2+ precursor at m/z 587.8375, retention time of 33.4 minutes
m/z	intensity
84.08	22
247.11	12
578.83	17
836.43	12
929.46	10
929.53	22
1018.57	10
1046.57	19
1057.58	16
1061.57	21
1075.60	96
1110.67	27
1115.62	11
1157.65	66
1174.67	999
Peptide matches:
1. RPRPPPVEQV [probable]
Formula: C52H87N17O14
Calculated monoisotopic mass: 1173.6618 Da
Share of listed intensity explained: 78%
Protein's organism: Homo sapiens
Stretches of unproven order: P2-E8
Matched peaks:
m/z 578.83: parent-18^2
m/z 929.53: b8
m/z 1018.57: y9
m/z 1057.58: b9
m/z 1174.67: parent

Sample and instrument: Species sampled: Homo sapiens. Recorded for this sample: material: lung tumor tissue; clinical group: non-small cell lung carcinoma; extract: MHC class I immunoprecipitation (W6/32), eluted peptides. Digestion protocol: none (no protease). Spectra were acquired on orbitrap.